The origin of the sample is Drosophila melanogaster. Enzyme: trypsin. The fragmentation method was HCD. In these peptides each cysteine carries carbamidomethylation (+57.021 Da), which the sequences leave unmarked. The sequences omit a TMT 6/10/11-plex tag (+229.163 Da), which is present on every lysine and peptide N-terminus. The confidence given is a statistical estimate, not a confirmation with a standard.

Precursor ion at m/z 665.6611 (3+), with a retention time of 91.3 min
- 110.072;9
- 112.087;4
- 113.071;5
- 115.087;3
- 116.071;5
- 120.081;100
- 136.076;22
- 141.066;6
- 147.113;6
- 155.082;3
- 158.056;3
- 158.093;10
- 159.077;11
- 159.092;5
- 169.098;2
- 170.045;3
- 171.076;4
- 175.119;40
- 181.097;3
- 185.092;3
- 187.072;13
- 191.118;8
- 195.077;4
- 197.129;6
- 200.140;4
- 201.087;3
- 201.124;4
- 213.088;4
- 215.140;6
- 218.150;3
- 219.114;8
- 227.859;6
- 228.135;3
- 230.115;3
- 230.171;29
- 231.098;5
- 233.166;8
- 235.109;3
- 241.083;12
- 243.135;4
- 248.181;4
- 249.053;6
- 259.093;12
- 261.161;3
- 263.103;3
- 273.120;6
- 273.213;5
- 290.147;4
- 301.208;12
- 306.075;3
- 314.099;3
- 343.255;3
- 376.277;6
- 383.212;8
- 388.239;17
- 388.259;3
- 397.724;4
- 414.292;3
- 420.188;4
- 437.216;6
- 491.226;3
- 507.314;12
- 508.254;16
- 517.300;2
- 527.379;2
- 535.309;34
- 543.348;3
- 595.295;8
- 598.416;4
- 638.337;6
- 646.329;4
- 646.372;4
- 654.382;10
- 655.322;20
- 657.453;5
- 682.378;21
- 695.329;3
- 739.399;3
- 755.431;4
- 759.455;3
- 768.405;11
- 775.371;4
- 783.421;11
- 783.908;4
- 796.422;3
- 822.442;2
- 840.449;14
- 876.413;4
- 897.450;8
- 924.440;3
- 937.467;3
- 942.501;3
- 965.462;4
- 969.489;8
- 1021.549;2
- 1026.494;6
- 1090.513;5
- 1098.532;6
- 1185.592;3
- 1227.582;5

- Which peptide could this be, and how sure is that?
  ASFFTGEEELFAFDR
Conf.: 99%

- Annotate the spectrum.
  112.087 [imm R-NH3], 120.081 [imm F], 141.066 [internal-TG-H2O], 158.093 [y1-NH3], 159.077 [internal-TG], 175.119 [y1], 187.072 [internal-GE], 215.140 [internal-EL-CO], 219.114 [y3^2+], 230.171 [cleaved tag], 231.098 [internal-EE-CO], 233.166 [internal-LF-CO], 235.109 [internal-SF], 241.083 [internal-EE-H2O], 243.135 [internal-EL], 259.093 [internal-EE], 261.161 [internal-LF], 263.103 [internal-FD], 273.120 [y2-NH3], 273.213 [a1], 290.147 [y2], 301.208 [b1], 388.239 [b2], 420.188 [y3-NH3], 437.216 [y3], 491.226 [y4-NH3], 507.314 [a3], 508.254 [y4], 517.300 [b3-H2O], 535.309 [b3], 654.382 [a4], 655.322 [y5], 682.378 [b4], 755.431 [a5], 768.405 [y6], 783.421 [b5], 822.442 [b6-H2O], 840.449 [b6], 897.450 [y7], 969.489 [b7], 1026.494 [y8], 1098.532 [b8], 1227.582 [b9]

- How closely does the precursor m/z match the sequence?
  Expected m/z 665.6614; deviation -0.5 ppm.

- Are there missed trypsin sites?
  No missed sites.

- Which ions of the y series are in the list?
  y1, y2, y3, y4, y5, y6, y7 and y8.